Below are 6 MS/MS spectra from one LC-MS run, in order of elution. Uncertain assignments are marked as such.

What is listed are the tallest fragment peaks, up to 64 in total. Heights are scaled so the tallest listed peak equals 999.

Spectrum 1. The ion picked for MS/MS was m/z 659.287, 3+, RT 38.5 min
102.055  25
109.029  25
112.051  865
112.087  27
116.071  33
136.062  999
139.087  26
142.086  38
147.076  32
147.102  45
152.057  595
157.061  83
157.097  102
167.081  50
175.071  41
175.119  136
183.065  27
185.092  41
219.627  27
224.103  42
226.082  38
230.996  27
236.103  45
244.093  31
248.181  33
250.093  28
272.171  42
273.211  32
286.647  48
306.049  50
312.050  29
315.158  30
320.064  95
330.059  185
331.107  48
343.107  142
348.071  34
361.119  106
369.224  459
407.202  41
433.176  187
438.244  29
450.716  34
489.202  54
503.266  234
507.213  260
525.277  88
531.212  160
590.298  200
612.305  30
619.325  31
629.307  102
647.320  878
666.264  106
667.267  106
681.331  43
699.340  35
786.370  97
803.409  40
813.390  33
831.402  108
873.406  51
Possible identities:
1. (tmt)-ASDSGPSSSSSSSSS(ph)PPR [95%]
Ions assigned: b5 = 647.32, y3 = 369.22, b3 = 503.27, b4 = 590.30, y1 = 175.12, b7 = 831.40, b5-H2O = 629.31, y8-H3PO4 = 786.37, y5-H3PO4 = 525.28, y9-H3PO4 = 873.41, y2 = 272.17, a7 = 803.41, y7-H3PO4 = 699.34, b7-H2O = 813.39, a1 = 273.21, a5 = 619.33, y6-H3PO4 = 612.31, y4-H3PO4 = 438.24, y4-H3PO4^2 = 219.63, imm(R-NH3) = 112.09

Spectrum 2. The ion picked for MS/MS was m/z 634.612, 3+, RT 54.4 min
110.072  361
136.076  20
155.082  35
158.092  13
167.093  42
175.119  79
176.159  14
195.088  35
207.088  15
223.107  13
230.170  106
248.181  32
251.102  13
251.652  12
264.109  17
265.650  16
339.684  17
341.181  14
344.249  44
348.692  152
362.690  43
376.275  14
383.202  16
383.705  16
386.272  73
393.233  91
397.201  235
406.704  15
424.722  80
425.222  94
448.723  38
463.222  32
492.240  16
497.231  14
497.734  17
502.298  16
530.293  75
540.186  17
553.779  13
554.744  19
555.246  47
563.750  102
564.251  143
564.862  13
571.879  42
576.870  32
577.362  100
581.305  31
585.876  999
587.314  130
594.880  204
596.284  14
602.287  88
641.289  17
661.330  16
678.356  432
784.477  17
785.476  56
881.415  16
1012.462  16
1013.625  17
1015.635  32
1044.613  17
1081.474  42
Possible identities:
1. (tmt)-YHGHSMS(ph)DPGVSYR [65%]
2. (tmt)-YHGHS(ph)MSDPGVSYR [35%]
Ions assigned (first sequence): y6 = 678.36, imm(H) = 110.07, b3 = 587.31, tag ion = 230.17, b8-H3PO4^2 = 563.75, b1 = 393.23, y1 = 175.12, b2 = 530.29, b4^2 = 362.69, y5 = 581.31, imm(Y) = 136.08, y6^2 = 339.68, y9-H3PO4^2 isotope = 497.73, b2^2 = 265.65, y6-NH3 = 661.33, a2 = 502.30, y9-H3PO4^2 = 497.23, int PGVS = 341.18, y1-NH3 = 158.09

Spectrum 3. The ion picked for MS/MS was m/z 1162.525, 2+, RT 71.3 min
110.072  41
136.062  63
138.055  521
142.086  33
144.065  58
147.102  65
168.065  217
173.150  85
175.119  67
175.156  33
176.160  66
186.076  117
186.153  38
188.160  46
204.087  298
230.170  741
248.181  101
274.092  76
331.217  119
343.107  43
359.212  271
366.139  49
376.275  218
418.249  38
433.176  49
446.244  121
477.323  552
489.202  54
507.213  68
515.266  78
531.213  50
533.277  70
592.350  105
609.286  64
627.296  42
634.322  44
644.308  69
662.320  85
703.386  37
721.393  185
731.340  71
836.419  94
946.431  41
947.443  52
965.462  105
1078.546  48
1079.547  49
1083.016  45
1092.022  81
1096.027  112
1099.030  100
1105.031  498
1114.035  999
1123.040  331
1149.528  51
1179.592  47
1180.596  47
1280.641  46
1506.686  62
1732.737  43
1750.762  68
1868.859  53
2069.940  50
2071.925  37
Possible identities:
1. (tmt)-ESSES(ph)TNTTIEDEDTK(tmt) [85%]
2. (tmt)-ESSEST(ph)NTTIEDEDTK(tmt) [10%]
Ions assigned (first sequence): tag ion = 230.17, y2 = 477.32, b1 = 359.21, y1 = 376.28, y4 = 721.39, b2 = 446.24, a1 = 331.22, y3 = 592.35, y6 = 965.46, y5 = 836.42, b4 = 662.32, b3-H2O = 515.27, b5-H3PO4 = 731.34, b3 = 533.28, b4-H2O = 644.31, y6-H2O = 947.44, y7 isotope = 1079.55, y7 = 1078.55, y8 isotope = 1180.60, y8 = 1179.59, y9 = 1280.64, a4 = 634.32, b7-H3PO4 = 946.43, a2 = 418.25, y4-H2O = 703.39

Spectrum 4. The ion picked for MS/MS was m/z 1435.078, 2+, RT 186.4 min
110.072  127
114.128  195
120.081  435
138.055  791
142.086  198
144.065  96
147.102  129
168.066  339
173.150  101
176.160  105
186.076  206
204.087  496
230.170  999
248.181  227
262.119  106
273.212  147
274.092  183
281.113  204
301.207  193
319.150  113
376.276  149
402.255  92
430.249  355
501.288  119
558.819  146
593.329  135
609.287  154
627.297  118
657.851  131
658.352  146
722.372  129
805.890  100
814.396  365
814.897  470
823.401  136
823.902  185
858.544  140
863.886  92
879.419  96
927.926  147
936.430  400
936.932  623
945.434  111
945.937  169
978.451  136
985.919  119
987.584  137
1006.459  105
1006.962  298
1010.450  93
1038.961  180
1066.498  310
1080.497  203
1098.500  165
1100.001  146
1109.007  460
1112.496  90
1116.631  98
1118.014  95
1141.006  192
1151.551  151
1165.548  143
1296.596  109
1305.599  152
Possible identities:
1. (tmt)-AEAK(tmt)EES(ph)EES(ph)DEDM(ox)GFGLFD [90%]
Ions assigned: tag ion = 230.17, imm(F) = 120.08, b2 = 430.25, y2 = 281.11, b1 = 301.21, a1 = 273.21, b4 = 858.54, b5 = 987.58, b3 = 501.29, b6 = 1116.63, a2 = 402.26

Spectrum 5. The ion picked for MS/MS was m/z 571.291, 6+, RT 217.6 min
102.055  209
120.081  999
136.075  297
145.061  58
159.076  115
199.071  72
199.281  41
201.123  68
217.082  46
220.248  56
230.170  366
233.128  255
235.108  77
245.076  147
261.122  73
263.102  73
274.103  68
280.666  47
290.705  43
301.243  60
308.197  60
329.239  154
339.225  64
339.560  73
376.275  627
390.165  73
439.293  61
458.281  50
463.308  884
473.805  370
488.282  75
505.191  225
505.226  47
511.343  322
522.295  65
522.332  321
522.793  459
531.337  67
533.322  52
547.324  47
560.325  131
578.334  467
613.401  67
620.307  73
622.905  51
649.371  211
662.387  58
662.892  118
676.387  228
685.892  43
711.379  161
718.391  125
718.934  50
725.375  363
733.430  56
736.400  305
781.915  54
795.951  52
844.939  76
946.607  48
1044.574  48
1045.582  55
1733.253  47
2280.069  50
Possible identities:
1. (tmt)-VLS(ph)PLRS(ph)PPLLGSESPYEDFLSADSK(tmt) [90%]
Ions assigned: imm(F) = 120.08, y2 = 463.31, y1 = 376.28, y3 = 578.33, b7-H3PO4^2 = 522.79, tag ion = 230.17, b10^2 = 725.38, b3-H3PO4 = 511.34, y5 = 736.40, imm(Y) = 136.08, int PY-CO = 233.13, b10-H3PO4^2 = 676.39, int PYED = 505.19, y4 = 649.37, imm(E) = 102.06, b1 = 329.24, int ED = 245.08, y3-H2O = 560.33, y5-H2O = 718.39, int SA = 159.08, int DF-CO = 235.11, b13-H2O^2 = 844.94, b6^2 = 488.28, b8^2 = 620.31, int PYE = 390.17, int DF = 263.10, int PY = 261.12, int SE-H2O = 199.07, int LS = 201.12, int GSE = 274.10, b6-H3PO4^2 = 439.29, int PPL = 308.20, a1 = 301.24, int GS = 145.06, b7-H3PO4 isotope = 1045.58, b11^2 = 781.92, b7-H3PO4 = 1044.57, y3-H2O^2 = 280.67, int EDFL = 505.23, int SE = 217.08

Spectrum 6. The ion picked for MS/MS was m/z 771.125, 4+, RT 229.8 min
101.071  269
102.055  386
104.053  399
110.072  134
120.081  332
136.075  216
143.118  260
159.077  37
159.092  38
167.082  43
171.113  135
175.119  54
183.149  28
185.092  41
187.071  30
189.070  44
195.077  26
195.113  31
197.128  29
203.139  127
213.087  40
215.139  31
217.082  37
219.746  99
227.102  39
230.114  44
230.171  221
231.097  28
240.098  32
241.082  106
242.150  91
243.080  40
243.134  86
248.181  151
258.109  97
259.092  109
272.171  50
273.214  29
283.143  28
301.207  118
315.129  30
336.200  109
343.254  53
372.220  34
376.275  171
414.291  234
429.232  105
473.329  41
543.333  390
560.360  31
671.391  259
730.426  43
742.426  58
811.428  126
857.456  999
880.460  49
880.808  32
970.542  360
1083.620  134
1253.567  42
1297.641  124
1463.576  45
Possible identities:
1. (tmt)-AIEQADLLQEEDES(ph)PRSVLEEMGLA [65%]
2. (tmt)-AIEQADLLQEEDESPRS(ph)VLEEMGLA [20%]
Ions assigned (first sequence): b6 = 857.46, imm(M) = 104.05, b3 = 543.33, imm(E) = 102.06, b7 = 970.54, imm(Q) = 101.07, int GL-CO = 143.12, b4 = 671.39, b2 = 414.29, tag ion = 230.17, int GL = 171.11, b8 = 1083.62, y2 = 203.14, b1 = 301.21, int EE = 259.09, int EE-H2O = 241.08, int SVLE = 429.23, int EQ = 258.11, y3-H2O = 242.15, int IE = 243.13, b5 = 742.43, int EQ-CO = 230.11, int MG = 189.07, int AD-CO = 159.08, int EQ-H2O = 240.10, int IE-CO = 215.14, int QAD = 315.13, int AD = 187.07, a1 = 273.21, int EE-CO = 231.10

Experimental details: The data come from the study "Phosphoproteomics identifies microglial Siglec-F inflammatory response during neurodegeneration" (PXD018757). The origin of the sample is Mus musculus. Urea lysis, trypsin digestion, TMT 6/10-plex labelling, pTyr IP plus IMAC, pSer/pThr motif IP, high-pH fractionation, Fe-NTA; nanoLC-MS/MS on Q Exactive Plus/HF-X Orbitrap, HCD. Recorded for this sample: method: TMT labelled, phosphopeptide enrichment, LC-MS/MS. The digest was prepared with trypsin. Fragmentation used: HCD.